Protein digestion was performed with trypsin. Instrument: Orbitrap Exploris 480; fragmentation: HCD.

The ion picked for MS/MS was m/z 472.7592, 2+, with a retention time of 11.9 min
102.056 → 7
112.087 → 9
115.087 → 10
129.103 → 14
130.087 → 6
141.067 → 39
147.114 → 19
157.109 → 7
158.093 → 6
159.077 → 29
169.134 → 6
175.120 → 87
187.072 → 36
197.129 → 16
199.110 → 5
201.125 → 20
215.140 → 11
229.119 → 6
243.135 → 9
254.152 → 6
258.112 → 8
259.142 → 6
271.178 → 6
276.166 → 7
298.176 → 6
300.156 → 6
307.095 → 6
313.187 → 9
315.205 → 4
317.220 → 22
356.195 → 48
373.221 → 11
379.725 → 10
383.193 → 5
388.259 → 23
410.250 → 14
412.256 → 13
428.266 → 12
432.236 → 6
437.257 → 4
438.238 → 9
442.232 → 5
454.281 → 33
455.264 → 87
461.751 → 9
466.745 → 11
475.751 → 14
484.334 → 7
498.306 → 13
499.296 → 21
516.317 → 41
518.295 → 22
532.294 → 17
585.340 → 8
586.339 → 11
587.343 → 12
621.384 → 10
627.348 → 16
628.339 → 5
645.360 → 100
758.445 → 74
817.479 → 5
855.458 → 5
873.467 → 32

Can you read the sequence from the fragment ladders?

Precursor m/z 472.7592 at 2+ works out to 943.504 Da neutral mass.

Starting from water plus a proton (19.018), the y series reads from the C-terminus:
y1 147.114: +128.096 = K
y3 317.220: +170.106 = a gap (could be A + V, or G + L/I, in either order)
y4 388.259: +71.039 = A
y5 516.317: +128.058 = Q
y6 645.360: +129.043 = E
y7 758.445: +113.085 = L/I
y8 873.467: +115.022 = D
Remaining mass between the last y ion and MH+: 71.04 = A

b-ion series, N-terminus onward, starting at 1.007 (a proton):
b(n) 187.072: +186.065 = a gap (could be W, or A + D, or E + G, in either order)
b(n) 300.156: +113.084 = L/I

What the steps support is ADLEQA[gap 170.106]K; they leave the rest open. Mass does not tell L from I, so L stands for either.

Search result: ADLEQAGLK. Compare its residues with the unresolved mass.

GL accounts for the 170.106 gap (calc. 170.106).
Its calculated mass is 943.497 Da, and the precursor gives 943.504.

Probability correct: 99%
Peak labels: y1 = 147.11, y3 = 317.22, y4 = 388.26, y5 = 516.32, y6 = 645.36, y7 = 758.45, y7++ = 379.73, y8 = 873.47, b2 = 187.07, b3 = 300.16, y1-H2O = 129.10, y1-NH3 = 130.09, y5-NH3 = 499.30, y6-H2O = 627.35, y6-NH3 = 628.34, y8-H2O = 855.46, a2 = 159.08, int LEQA = 442.23, imm. E = 102.06